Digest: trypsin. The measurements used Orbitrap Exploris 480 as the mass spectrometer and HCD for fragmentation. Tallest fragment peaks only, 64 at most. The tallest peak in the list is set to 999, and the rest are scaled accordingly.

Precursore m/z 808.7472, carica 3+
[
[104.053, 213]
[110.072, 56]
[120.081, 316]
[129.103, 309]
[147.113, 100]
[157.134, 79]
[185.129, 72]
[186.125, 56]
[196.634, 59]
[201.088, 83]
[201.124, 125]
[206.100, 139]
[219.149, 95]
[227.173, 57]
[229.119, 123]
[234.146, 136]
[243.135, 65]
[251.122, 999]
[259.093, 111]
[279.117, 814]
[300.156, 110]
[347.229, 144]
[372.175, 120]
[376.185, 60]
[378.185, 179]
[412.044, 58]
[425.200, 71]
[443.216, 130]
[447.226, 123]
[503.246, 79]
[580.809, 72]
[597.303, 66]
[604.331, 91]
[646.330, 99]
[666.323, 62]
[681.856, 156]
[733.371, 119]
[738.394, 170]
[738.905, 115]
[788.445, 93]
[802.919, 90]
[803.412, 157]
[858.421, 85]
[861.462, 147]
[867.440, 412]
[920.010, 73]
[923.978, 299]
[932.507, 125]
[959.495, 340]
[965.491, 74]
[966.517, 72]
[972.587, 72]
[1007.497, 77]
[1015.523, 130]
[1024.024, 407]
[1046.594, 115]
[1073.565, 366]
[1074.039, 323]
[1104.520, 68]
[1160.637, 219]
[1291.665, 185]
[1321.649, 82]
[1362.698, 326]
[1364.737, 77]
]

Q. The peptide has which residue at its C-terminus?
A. The residue is lysine (K).

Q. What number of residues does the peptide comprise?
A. Residues: 22.

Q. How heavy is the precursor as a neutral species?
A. The calculation (m/z − 1.00728) × 3 returns 2423.220 Da.

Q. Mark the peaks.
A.
  104.053 Imm-M
  120.081 Imm-F
  129.103 y1-H2O
  147.113 y1
  157.134 internal-AL-CO
  185.129 internal-AL
  201.088 internal-EA
  201.124 internal-LS
  229.119 internal-VE
  234.146 y2
  243.135 internal-LE
  251.122 a2
  259.093 internal-EE
  279.117 b2
  300.156 internal-VEA
  347.229 y3
  372.175 internal-LEE
  376.185 internal-FVE
  378.185 b3
  443.216 internal-EALE
  447.226 internal-FVEA
  580.809 y11++
  604.331 y6
  646.330 y12++
  681.856 y13++
  733.371 y7
  738.394 y14++
  802.919 y15++
  858.421 y16-H2O++
  861.462 y8
  867.440 y16++
  923.978 y17++
  932.507 y9
  959.495 y18++
  1015.523 y19-NH3++
  1024.024 y19++
  1073.565 y20++
  1160.637 y11
  1291.665 y12
  1362.698 y13

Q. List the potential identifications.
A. MFVEALEEIAMDIAKEAADLSK, probability 99%

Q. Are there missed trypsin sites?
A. Yes, 1: after K15.

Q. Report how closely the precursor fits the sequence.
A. Error in ppm: +9.6 (calculated m/z 808.7394).